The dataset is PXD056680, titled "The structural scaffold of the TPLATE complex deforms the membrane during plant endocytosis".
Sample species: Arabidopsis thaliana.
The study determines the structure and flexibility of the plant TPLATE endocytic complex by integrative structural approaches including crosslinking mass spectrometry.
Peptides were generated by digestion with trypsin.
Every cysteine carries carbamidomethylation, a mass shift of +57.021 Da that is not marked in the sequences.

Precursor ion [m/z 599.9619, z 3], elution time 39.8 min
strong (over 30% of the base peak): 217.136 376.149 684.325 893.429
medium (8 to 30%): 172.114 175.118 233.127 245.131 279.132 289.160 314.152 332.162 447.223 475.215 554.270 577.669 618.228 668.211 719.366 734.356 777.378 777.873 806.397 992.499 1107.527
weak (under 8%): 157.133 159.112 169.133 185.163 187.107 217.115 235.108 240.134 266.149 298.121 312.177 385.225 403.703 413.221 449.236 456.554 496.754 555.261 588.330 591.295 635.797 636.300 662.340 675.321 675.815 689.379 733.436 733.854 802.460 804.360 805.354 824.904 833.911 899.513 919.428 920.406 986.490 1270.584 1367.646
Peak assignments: 175.118 is y1 +R, 312.177 is y2 +H, 449.236 is y3 +H, 662.340 is y6 +GGV, 719.366 is y7 +G, 806.397 is y8 +S, 403.703 is y8^2+, 893.429 is y9 +S, 447.223 is y9^2+, 992.499 is y10 +V, 496.754 is y10^2+, 1107.527 is y11 +D, 554.270 is y11^2+, 1270.584 is y12 +Y, 635.797 is y12^2+, 1367.646 is y13 +P, 684.325 is y13^2+, 733.854 is y14^2+ +V, 777.378 is y15^2+ +S, 833.911 is y16^2+ +L, 245.131 is b2 +ML, 332.162 is b3 +S, 675.321 is y13-H2O^2+, 675.815 is y13-NH3^2+, 824.904 is y16-H2O^2+, 314.152 is b3-H2O, 413.221 is b4-H2O, 217.136 is a2, 159.112 is int. SV-CO, 187.107 is int. SV, 376.149 is int. PYD, 475.215 is int. VPYD, 636.300 is y12^2+ 13C, 734.356 is y14^2+ 13C, 777.873 is y15^2+ 13C
Interpretation: MLSVPYDVSSGGGVHHR - very strong
Molecular formula: C77H120N24O24S; Theoretical neutral mass: 1796.8628 Da; Matched intensity: 74%; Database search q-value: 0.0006; Observed mass: 1796.864 Da; Stretches of unproven order: G12-V14